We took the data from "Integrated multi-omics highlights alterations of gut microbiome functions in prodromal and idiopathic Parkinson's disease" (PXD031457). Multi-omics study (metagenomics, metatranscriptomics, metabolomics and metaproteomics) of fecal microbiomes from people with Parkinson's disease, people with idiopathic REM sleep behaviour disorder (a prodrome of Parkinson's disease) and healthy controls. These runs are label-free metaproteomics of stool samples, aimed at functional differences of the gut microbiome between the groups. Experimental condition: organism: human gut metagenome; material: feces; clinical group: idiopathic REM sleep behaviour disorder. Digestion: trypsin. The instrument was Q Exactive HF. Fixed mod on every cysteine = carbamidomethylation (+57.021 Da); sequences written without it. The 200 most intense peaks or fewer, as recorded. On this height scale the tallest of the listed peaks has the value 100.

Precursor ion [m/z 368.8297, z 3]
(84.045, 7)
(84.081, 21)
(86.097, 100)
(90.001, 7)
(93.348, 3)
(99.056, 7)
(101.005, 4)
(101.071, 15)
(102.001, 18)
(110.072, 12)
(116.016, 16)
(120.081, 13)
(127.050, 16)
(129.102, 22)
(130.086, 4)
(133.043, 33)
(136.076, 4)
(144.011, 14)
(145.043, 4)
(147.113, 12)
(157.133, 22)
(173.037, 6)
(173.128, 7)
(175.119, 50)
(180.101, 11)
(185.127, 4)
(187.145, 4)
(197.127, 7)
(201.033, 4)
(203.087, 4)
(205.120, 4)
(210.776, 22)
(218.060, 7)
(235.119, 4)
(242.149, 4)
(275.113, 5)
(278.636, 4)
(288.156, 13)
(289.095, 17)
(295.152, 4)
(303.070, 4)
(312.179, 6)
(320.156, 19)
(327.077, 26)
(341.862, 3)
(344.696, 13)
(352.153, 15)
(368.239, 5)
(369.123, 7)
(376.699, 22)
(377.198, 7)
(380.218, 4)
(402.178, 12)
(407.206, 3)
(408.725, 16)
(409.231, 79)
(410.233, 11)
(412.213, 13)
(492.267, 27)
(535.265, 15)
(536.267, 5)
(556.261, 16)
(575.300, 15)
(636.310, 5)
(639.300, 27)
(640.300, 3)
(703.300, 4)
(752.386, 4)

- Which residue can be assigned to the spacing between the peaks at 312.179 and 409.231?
  The distance between the peaks is 97.052, which fits the residue mass of proline (P), 97.053.

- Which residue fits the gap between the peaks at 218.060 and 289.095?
  Between the peaks lies a gap of 71.035, matching alanine (A), for which the residue mass is 71.037.

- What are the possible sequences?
  * CGALM(+15.99)M(+15.99)PHR (very high, 99%)

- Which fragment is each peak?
  86.097 [L/I immonium] | 110.072 [H immonium] | 133.043 [a1] | 157.133 [internal AL-CO] | 175.119 [y1] | 185.127 [internal AL] | 205.120 [y3(2+)] | 218.060 [b2] | 235.119 [internal PH] | 242.149 [internal GAL] | 278.636 [y4(2+)] | 289.095 [b3] | 295.152 [y2-NH3] | 312.179 [y2] | 320.156 [y5-CH4SO(2+)] | 352.153 [y5(2+)] | 402.178 [b4] | 409.231 [y3] | 410.233 [y3 iso1] | 492.267 [y4-CH4SO] | 556.261 [y4] | 639.300 [y5-CH4SO] | 640.300 [y5-CH4SO iso1] | 703.300 [y5] | 752.386 [y6-CH4SO]